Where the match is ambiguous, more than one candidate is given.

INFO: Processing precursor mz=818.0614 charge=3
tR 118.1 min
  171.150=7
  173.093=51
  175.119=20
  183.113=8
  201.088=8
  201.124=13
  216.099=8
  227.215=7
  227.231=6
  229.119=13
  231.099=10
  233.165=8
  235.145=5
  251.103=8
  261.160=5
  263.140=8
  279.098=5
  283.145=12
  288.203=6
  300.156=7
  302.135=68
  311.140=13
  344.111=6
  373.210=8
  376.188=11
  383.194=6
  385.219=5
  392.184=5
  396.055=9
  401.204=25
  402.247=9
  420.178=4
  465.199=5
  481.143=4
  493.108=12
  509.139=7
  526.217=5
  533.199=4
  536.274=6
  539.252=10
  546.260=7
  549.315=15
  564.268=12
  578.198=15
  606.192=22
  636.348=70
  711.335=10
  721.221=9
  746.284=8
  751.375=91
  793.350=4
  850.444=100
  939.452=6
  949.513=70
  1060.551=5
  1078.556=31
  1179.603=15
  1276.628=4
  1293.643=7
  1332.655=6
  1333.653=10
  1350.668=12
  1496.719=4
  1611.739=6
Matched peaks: [(175.119, "y(1)"), (288.203, "y(2)"), (402.247, "y(3)"), (549.315, "y(4)"), (636.348, "y(5)"), (751.375, "y(6)"), (376.188, "y(6)(2+)"), (850.444, "y(7)"), (949.513, "y(8)"), (1078.556, "y(9)"), (1179.603, "y(10)"), (1293.643, "y(11)"), (1350.668, "y(12)"), (173.093, "b(2)"), (302.135, "b(3)"), (401.204, "b(4)"), (564.268, "b(5)"), (711.335, "b(6)"), (939.452, "b(8)"), (385.219, "y(3)-NH3"), (1060.551, "y(9)-H2O"), (1276.628, "y(11)-NH3"), (1332.655, "y(12)-H2O"), (1333.653, "y(12)-NH3"), (1611.739, "y(14)-NH3"), (383.194, "b(4)-H2O"), (546.260, "b(5)-H2O"), (373.210, "a(4)"), (536.274, "a(5)"), (201.088, "int AE"), (201.124, "int EV-CO"), (216.099, "int NT"), (229.119, "int EV"), (231.099, "int TE"), (233.165, "int FL-CO"), (235.145, "int VY-CO"), (251.103, "int DY-CO"), (261.160, "int FL"), (263.140, "int VY"), (279.098, "int DY"), (283.145, "int YF-CO"), (300.156, "int AEV"), (311.140, "int YF"), (392.184, "int EVY"), (539.252, "int EVYF")]
Best hit: TAEVYFLDYGNTEVVDSFNLR
Match probability: 99%
Alternatives: -
Monoisotopic mass: 2451.1594 Da
Bond coverage: 18 of 20
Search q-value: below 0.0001

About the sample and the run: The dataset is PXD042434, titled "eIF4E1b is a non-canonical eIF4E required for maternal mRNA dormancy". Taxon: Danio rerio. The protease used was trypsin. Fragmentation method: HCD.